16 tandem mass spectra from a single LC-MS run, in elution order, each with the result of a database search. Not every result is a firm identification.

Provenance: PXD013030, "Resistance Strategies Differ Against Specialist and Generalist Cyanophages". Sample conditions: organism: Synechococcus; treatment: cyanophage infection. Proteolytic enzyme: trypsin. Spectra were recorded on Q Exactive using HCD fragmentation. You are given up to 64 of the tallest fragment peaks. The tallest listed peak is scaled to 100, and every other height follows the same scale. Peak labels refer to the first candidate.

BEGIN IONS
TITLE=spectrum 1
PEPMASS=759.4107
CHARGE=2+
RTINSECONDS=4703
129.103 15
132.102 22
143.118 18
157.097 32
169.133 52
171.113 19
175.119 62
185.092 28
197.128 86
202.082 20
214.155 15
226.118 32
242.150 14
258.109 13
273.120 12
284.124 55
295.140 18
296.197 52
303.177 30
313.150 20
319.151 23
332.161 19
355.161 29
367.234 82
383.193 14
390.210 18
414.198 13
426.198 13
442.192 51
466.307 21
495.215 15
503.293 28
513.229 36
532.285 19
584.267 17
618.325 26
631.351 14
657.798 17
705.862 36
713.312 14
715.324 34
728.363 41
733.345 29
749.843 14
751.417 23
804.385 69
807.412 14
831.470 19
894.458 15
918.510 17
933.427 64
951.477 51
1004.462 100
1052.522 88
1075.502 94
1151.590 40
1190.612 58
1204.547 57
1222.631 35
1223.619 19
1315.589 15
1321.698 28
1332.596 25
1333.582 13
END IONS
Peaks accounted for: 807.412 (y9); 894.458 (y10); 951.477 (y11); 1052.522 (y12); 1151.590 (y13); 1222.631 (y14); 1321.698 (y15); 197.128 (b2); 296.197 (b3); 367.234 (b4); 466.307 (b5); 129.103 (y1-H2O); 169.133 (a2); 273.120 (internal-SGAG); 1223.619 (y14 iso1)
Likeliest peptide: PVVAVTGSSGAGTSTVK (high)
Chemical formula: C64H112N18O24 | Calculated mass: 1516.8097 Da | Termini: one end was not made by the enzyme

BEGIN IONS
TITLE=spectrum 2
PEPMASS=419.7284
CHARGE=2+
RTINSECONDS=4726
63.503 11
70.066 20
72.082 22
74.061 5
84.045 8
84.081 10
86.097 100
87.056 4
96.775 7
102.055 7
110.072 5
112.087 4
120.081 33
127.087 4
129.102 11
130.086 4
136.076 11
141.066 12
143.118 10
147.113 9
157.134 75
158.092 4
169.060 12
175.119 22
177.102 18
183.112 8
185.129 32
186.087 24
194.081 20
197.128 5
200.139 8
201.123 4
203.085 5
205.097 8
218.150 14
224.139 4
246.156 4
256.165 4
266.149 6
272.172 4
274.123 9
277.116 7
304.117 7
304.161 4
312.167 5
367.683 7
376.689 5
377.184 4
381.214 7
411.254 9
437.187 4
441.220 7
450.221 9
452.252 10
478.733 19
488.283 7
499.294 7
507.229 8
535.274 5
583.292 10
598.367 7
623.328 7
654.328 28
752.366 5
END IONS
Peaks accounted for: 147.113 (y1); 218.150 (y2); 381.214 (y3); 452.252 (y4); 583.292 (y5); 654.328 (y6); 185.129 (b2); 256.165 (b3); 129.102 (y1-H2O); 130.086 (y1-NH3); 200.139 (y2-H2O); 201.123 (y2-NH3); 157.134 (a2); 274.123 (internal-AMA); 437.187 (internal-AMAY); 84.081 (immonium K-NH3); 86.097 (immonium L/I); 136.076 (immonium Y)
Likeliest peptide: ALAMAYAK (very high)
Chemical formula: C38H63N9O10S | Calculated mass: 837.4419 Da

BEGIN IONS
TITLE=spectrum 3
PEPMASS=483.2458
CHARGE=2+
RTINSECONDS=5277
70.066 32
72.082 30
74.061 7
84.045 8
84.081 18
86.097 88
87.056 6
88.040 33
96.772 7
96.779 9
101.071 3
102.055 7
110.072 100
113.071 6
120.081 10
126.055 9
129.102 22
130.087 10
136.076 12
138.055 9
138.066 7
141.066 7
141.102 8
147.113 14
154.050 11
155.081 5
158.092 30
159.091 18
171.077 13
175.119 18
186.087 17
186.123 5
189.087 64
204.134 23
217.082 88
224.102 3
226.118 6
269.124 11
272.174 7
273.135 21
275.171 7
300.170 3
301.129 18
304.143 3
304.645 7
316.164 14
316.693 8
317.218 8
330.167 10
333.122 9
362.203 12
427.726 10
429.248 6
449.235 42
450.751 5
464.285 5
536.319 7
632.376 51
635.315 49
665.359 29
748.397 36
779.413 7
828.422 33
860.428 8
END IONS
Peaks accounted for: 175.119 (y1); 536.319 (y4); 665.359 (y5); 828.422 (y6); 301.129 (b2); 158.092 (y1-NH3); 273.135 (a2); 362.203 (internal-LFT); 74.061 (immonium T); 84.045 (immonium E-H2O); 86.097 (immonium L/I); 102.055 (immonium E); 110.072 (immonium H); 120.081 (immonium F); 136.076 (immonium Y)
Likeliest peptide: HYELFTR (high)
Chemical formula: C45H64N12O12 | Calculated mass: 964.4767 Da | Termini: one end was not made by the enzyme

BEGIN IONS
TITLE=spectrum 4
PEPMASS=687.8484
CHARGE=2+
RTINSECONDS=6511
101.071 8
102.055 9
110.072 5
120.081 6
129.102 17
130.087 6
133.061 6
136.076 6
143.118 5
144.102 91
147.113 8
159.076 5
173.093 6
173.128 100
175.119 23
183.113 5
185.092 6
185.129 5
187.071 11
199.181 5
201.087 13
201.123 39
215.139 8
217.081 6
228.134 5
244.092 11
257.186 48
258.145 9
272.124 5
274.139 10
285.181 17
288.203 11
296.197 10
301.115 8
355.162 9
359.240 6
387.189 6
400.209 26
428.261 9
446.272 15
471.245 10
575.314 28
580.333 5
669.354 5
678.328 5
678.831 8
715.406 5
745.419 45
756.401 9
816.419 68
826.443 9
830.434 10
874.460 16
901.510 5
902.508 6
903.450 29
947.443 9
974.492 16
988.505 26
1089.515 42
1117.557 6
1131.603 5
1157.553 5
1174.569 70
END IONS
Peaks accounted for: 175.119 (y1); 288.203 (y2); 359.240 (y3); 446.272 (y4); 575.314 (y5); 745.419 (y7); 874.460 (y8); 988.505 (y9); 1117.557 (y10); 1174.569 (y11); 201.123 (b2); 258.145 (b3); 387.189 (b4); 428.261 (y4-H2O); 1157.553 (y11-NH3); 183.113 (b2-H2O); 173.128 (a2); 159.076 (internal-SA); 185.129 (internal-AL); 187.071 (internal-GE); 217.081 (internal-ES); 244.092 (internal-EN); 301.115 (internal-GEN); 102.055 (immonium E)
Likeliest peptide: TVGENEGIESALR (very high)
Chemical formula: C56H95N17O23 | Calculated mass: 1373.6787 Da | Termini: one end was not made by the enzyme

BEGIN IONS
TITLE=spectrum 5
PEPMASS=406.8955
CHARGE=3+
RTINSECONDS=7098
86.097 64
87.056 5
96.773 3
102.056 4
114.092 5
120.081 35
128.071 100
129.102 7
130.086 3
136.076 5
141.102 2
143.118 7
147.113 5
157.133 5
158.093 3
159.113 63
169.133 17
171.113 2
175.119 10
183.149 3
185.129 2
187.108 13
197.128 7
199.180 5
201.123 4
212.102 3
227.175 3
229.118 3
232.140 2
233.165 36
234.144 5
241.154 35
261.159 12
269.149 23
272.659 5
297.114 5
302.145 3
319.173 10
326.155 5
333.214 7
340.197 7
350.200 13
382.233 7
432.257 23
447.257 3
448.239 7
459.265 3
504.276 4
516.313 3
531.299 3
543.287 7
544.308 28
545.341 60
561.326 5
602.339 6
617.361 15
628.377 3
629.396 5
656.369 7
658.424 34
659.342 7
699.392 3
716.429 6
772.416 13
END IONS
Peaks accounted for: 147.113 (y1); 333.214 (y2); 544.308 (y4); 272.659 (y4²⁺); 659.342 (y5); 187.108 (b2); 447.257 (b4); 772.416 (b7); 129.102 (y1-H2O); 130.086 (y1-NH3); 159.113 (a2); 86.097 (immonium L/I); 87.056 (immonium N); 120.081 (immonium F)
Likeliest peptide: SVFIIDPNK(+58.01)K (moderate)

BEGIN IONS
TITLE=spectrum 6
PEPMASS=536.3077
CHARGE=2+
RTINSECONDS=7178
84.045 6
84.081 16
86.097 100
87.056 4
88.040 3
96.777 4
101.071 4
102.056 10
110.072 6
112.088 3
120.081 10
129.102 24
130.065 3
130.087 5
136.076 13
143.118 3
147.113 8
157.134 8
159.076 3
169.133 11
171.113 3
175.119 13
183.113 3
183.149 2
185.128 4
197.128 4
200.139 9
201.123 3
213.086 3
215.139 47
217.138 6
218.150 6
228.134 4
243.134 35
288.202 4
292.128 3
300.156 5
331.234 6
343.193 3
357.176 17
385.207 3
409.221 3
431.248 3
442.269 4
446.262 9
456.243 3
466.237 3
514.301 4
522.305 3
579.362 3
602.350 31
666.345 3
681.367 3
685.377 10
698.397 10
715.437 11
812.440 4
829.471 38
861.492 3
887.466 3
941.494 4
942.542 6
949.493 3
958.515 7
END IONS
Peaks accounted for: 147.113 (y1); 218.150 (y2); 331.234 (y3); 446.262 (y4); 602.350 (y6); 715.437 (y7); 829.471 (y8); 958.515 (y9); 243.134 (b2); 357.176 (b3); 129.102 (y1-H2O); 130.087 (y1-NH3); 200.139 (y2-H2O); 201.123 (y2-NH3); 698.397 (y7-NH3); 812.440 (y8-NH3); 941.494 (y9-NH3); 215.139 (a2); 143.118 (internal-LG-CO); 157.134 (internal-LA-CO); 171.113 (internal-LG); 185.128 (internal-LA); 228.134 (internal-NL); 300.156 (internal-DLA); 385.207 (internal-LGVD); 84.045 (immonium E-H2O); 84.081 (immonium K-NH3); 86.097 (immonium L/I); 87.056 (immonium N); 88.040 (immonium D); 102.056 (immonium E)
Likeliest peptide: LENLGVDLAK (very high)
Chemical formula: C47H82N12O16 | Calculated mass: 1070.5972 Da | Termini: one end was not made by the enzyme

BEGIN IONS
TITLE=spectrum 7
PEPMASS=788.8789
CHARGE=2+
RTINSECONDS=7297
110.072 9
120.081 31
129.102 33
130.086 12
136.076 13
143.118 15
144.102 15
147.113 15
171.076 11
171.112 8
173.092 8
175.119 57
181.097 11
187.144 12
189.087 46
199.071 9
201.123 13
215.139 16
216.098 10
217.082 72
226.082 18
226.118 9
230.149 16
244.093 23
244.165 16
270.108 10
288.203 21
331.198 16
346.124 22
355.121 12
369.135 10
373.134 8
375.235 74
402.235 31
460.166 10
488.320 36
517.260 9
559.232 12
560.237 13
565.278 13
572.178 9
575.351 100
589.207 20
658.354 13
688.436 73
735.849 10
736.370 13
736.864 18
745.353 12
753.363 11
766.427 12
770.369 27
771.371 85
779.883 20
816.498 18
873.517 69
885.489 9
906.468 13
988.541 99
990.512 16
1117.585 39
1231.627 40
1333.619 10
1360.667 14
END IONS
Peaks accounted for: 175.119 (y1); 288.203 (y2); 375.235 (y3); 488.320 (y4); 575.351 (y5); 688.436 (y6); 816.498 (y7); 873.517 (y8); 988.541 (y9); 1117.585 (y10); 1231.627 (y11); 1360.667 (y12); 745.353 (y13²⁺); 217.082 (b2); 346.124 (b3); 460.166 (b4); 589.207 (b5); 199.071 (b2-H2O); 572.178 (b5-NH3); 189.087 (a2); 201.123 (internal-LS); 216.098 (internal-EN-CO); 226.082 (internal-EN-H2O); 244.093 (internal-EN); 355.121 (internal-EEN-H2O); 373.134 (internal-EEN)
Likeliest peptide: SEENEDGQLSLSIR (very high)
Chemical formula: C63H105N19O28 | Calculated mass: 1575.7376 Da | Termini: one end was not made by the enzyme

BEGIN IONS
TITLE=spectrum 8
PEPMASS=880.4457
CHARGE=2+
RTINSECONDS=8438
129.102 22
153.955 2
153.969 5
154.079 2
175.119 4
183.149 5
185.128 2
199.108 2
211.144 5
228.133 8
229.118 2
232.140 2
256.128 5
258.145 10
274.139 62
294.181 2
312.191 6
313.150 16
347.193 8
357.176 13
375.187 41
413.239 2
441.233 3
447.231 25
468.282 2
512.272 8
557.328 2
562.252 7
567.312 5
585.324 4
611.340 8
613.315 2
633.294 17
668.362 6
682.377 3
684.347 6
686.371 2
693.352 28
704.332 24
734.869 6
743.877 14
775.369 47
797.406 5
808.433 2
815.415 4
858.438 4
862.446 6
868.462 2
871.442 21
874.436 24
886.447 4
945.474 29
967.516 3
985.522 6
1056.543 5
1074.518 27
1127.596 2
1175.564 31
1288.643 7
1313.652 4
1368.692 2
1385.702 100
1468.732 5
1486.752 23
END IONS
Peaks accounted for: 175.119 (y1); 232.140 (y2); 447.231 (y4); 562.252 (y5); 633.294 (y6); 704.332 (y7); 775.369 (y8); 874.436 (y9); 945.474 (y10); 1074.518 (y11); 1175.564 (y12); 1288.643 (y13); 1385.702 (y14); 693.352 (y14²⁺); 1486.752 (y15); 743.877 (y15²⁺); 274.139 (b2); 375.187 (b3); 585.324 (b5); 686.371 (b6); 815.415 (b7); 886.447 (b8); 985.522 (b9); 1127.596 (b11); 1313.652 (b13); 684.347 (y14-H2O²⁺); 1468.732 (y15-H2O); 734.869 (y15-H2O²⁺); 256.128 (b2-H2O); 357.176 (b3-H2O); 567.312 (b5-H2O); 668.362 (b6-H2O); 797.406 (b7-H2O); 967.516 (b9-H2O); 347.193 (a3); 557.328 (a5); 871.442 (prec-H2O²⁺); 183.149 (internal-PL-CO); 199.108 (internal-TP); 211.144 (internal-PL); 294.181 (internal-TPL-H2O); 312.191 (internal-TPL); 413.239 (internal-TPLT); 441.233 (internal-PLTE); 512.272 (internal-PLTEA); 611.340 (internal-PLTEAV)
Likeliest peptide: SK(+58.01)TPLTEAVAAADSQGR (moderate)

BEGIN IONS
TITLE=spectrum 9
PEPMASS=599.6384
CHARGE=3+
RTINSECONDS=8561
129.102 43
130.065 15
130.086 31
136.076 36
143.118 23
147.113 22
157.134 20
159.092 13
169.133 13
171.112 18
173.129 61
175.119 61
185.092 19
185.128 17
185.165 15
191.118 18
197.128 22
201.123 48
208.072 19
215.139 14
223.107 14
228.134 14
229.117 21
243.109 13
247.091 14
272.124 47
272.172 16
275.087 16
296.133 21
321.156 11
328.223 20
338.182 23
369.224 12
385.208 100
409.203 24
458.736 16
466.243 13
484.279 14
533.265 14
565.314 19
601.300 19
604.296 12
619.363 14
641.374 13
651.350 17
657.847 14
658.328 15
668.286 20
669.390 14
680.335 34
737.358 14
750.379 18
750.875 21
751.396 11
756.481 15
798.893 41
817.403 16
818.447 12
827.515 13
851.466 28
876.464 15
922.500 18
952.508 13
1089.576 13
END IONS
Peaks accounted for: 175.119 (y1); 338.182 (y2); 466.243 (y4); 565.314 (y5); 680.335 (y6); 817.403 (y7); 409.203 (y7²⁺); 458.736 (y8²⁺); 601.300 (y11²⁺); 657.847 (y12²⁺); 750.875 (y13²⁺); 296.133 (b3); 321.156 (y2-NH3); 228.134 (internal-VGA); 272.124 (internal-DVG); 385.208 (internal-GLDV); 136.076 (immonium Y); 159.092 (immonium W)
Likeliest peptide: TGHWLGLDVHDVGAYR as its M+1 isotope (very high)
Chemical formula: C81H118N24O23 | Calculated mass: 1794.8802 Da

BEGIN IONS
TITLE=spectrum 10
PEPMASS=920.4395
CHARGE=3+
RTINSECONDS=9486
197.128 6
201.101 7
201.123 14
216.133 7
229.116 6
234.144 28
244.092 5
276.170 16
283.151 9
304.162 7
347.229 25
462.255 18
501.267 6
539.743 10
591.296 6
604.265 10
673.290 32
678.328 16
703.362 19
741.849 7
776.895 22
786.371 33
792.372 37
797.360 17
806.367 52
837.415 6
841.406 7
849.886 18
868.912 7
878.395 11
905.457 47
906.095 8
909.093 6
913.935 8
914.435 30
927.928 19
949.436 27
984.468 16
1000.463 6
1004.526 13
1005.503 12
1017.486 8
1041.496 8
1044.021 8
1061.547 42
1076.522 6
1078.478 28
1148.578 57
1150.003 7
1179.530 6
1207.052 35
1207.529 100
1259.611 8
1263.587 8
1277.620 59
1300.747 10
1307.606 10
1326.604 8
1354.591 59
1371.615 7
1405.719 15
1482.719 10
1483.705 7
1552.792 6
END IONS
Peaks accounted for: none made
Likeliest peptide: no peptide assigned

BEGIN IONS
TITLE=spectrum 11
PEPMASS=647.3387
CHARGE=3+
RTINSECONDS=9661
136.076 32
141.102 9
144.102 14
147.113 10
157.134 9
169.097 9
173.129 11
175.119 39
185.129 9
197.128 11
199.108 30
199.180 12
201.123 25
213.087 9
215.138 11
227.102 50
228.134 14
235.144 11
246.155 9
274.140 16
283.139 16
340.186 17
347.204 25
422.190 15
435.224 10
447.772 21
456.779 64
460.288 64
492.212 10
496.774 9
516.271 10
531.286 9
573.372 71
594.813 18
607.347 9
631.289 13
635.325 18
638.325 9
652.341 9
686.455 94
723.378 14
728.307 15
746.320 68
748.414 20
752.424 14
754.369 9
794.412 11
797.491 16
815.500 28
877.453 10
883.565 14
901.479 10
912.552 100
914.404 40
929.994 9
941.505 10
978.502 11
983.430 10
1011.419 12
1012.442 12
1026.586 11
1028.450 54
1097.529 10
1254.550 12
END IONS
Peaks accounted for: 175.119 (y1); 246.155 (y2); 347.204 (y3); 460.288 (y4); 573.372 (y5); 686.455 (y6); 815.500 (y7); 912.552 (y8); 456.779 (y8²⁺); 1026.586 (y9); 274.140 (b2); 516.271 (b4); 631.289 (b5); 746.320 (b6); 422.190 (b7²⁺); 914.404 (b8); 1028.450 (b9); 1254.550 (b11); 797.491 (y7-H2O); 447.772 (y8-H2O²⁺); 728.307 (b6-H2O); 1011.419 (b9-NH3); 141.102 (internal-PA-CO); 169.097 (internal-PA); 197.128 (internal-LT-H2O); 199.108 (internal-PE-CO); 213.087 (internal-DP); 215.138 (internal-LT); 227.102 (internal-PE); 283.139 (internal-PAN); 340.186 (internal-PEL)
Likeliest peptide: SK(+58.01)LEDDPANPELILTAR (moderate)

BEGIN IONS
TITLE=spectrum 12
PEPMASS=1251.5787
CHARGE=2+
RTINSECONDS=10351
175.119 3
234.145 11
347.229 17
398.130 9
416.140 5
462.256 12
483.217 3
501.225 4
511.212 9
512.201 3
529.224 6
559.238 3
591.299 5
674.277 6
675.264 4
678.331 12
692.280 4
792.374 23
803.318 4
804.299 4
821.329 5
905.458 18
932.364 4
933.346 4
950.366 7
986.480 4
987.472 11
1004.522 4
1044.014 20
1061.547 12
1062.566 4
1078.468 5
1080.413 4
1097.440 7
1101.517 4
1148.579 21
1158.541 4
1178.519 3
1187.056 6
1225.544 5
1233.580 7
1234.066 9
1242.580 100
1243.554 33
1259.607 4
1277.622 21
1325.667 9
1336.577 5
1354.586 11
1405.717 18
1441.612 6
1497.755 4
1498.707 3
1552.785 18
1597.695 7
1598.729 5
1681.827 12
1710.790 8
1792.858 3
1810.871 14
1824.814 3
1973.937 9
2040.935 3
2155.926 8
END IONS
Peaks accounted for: none made
Likeliest peptide: unassigned

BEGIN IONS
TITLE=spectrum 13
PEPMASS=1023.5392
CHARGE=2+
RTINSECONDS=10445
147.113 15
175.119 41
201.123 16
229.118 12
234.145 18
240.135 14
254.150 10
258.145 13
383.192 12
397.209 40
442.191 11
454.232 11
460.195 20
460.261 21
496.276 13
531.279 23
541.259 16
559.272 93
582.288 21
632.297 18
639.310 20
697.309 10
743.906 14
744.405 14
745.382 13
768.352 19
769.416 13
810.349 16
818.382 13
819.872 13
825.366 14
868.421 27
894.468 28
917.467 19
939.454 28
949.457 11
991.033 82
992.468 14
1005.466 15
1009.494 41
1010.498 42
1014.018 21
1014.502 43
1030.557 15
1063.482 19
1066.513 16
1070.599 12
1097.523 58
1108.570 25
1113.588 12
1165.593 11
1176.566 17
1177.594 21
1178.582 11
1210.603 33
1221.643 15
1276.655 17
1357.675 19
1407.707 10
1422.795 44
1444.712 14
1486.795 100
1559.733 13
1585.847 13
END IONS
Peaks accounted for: 175.119 (y1); 460.261 (y4); 632.297 (y6); 745.382 (y7); 917.467 (y9); 1030.557 (y10); 1177.594 (y11); 1276.655 (y12); 1486.795 (y14); 743.906 (y14²⁺); 894.468 (y17²⁺); 258.145 (b2); 460.195 (b4); 559.272 (b5); 769.416 (b7); 1585.847 (b15); 1113.588 (y11-CH4SO); 1422.795 (y14-CH4SO); 240.135 (b2-H2O); 442.191 (b4-H2O); 541.259 (b5-H2O); 639.310 (b6-NH3); 531.279 (a5); 991.033 (prec-CH4SO²⁺); 1014.018 (prec-H2O²⁺); 1014.502 (prec-NH3²⁺); 744.405 (y14²⁺ iso1); 1178.582 (y11 iso1)
Likeliest peptide: KESDVPIVM(+15.99)LTALGDVADR as its M+1 isotope (very high)
Chemical formula: C87H149N23O31S | Calculated mass: 2044.0511 Da

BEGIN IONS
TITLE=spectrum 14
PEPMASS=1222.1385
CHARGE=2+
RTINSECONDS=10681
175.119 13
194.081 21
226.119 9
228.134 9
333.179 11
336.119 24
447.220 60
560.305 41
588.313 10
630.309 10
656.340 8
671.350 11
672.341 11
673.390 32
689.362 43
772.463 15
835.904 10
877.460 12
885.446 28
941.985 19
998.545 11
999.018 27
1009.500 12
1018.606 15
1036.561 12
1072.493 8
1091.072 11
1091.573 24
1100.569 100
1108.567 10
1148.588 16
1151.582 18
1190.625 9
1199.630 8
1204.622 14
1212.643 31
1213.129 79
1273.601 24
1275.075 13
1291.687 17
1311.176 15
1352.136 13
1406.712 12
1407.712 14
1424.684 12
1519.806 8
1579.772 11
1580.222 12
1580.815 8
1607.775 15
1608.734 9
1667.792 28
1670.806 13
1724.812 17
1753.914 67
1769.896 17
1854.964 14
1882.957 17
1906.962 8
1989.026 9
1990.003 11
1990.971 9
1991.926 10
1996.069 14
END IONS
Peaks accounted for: 560.305 (y5); 772.463 (y7); 1018.606 (y9); 1190.625 (y11); 1291.687 (y12); 1406.712 (y13); 1519.806 (y14); 1753.914 (y16); 877.460 (y16²⁺); 1854.964 (y17); 1100.569 (y20²⁺); 588.313 (b5); 689.362 (b6); 1036.561 (b9); 1151.582 (b10); 1424.684 (b13); 1670.806 (b15); 835.904 (b15²⁺); 1882.957 (b17); 941.985 (b17²⁺); 1148.588 (b21²⁺); 1091.573 (y20-H2O²⁺); 226.119 (b2-NH3); 671.350 (b6-H2O); 672.341 (b6-NH3); 1212.643 (prec-H2O²⁺); 1213.129 (prec-NH3²⁺); 447.220 (internal-PTFT); 1407.712 (y13 iso1)
Likeliest peptide: NKPTFTPHLDTGDFVIVVNAEK as its M+1 isotope (moderate); or NKPTFTPHLDTGDFVVIVNAEK as its M+1 isotope (very low)

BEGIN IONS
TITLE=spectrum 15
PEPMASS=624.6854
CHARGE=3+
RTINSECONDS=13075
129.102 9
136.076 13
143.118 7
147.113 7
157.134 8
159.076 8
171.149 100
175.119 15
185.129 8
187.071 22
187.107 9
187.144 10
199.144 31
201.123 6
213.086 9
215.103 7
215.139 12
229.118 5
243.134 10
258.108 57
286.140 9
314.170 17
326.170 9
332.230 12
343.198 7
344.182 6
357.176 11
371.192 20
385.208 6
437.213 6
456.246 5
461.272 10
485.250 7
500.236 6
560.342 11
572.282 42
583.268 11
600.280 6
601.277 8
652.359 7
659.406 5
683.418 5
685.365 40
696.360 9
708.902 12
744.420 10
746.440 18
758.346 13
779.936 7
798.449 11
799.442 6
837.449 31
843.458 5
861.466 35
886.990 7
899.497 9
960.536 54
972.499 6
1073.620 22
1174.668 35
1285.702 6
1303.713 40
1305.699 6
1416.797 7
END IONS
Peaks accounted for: 147.113 (y1); 332.230 (y3); 461.272 (y4); 560.342 (y5); 659.406 (y6); 746.440 (y7); 861.466 (y8); 1303.713 (y12); 652.359 (y12²⁺); 1416.797 (y13); 708.902 (y13²⁺); 744.420 (y14²⁺); 779.936 (y15²⁺); 837.449 (y16²⁺); 886.990 (y17²⁺); 199.144 (b2); 314.170 (b3); 385.208 (b4); 456.246 (b5); 129.102 (y1-H2O); 843.458 (y8-H2O); 1285.702 (y12-H2O); 171.149 (a2); 157.134 (internal-AI-CO); 159.076 (internal-DA-CO); 185.129 (internal-AI); 187.071 (internal-DA); 187.107 (internal-SV); 187.144 (internal-TI-CO); 201.123 (internal-ID-CO); 215.103 (internal-VD); 215.139 (internal-TI); 229.118 (internal-ID); 258.108 (internal-DAA); 286.140 (internal-VDA); 357.176 (internal-VDAA); 371.192 (internal-DAAI)
Likeliest peptide: VVDAAIDTIIDSVVEGKK (very high)
Chemical formula: C82H142N20O29 | Calculated mass: 1871.0252 Da | Termini: one end was not made by the enzyme

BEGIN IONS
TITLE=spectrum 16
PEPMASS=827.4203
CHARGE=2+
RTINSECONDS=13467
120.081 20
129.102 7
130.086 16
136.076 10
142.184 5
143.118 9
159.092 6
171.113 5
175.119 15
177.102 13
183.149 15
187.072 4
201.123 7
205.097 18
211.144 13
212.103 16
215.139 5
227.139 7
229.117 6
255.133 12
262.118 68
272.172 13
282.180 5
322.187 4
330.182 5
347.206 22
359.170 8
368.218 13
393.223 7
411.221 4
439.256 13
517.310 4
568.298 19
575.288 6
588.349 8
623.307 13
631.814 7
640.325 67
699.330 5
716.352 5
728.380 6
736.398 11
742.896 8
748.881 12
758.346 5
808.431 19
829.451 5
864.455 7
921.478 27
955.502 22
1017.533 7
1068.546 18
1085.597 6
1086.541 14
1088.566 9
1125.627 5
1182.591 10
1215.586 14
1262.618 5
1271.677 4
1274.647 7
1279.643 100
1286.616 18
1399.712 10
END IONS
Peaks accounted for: 175.119 (y1); 322.187 (y2); 393.223 (y3); 736.398 (y6); 864.455 (y7); 921.478 (y8); 1068.546 (y9); 1182.591 (y10); 1279.643 (y11); 640.325 (y11²⁺); 205.097 (b2); 262.118 (b3); 1262.618 (y11-NH3); 631.814 (y11-NH3²⁺); 177.102 (a2); 143.118 (internal-GL-CO); 171.113 (internal-GL); 183.149 (internal-LP-CO); 211.144 (internal-LP); 212.103 (internal-PN); 215.139 (internal-LT); 359.170 (internal-PNF); 120.081 (immonium F)
Likeliest peptide: GFGLPNFGQLTEAFR (very high)
Chemical formula: C77H112N20O21 | Calculated mass: 1652.8311 Da | Termini: one end was not made by the enzyme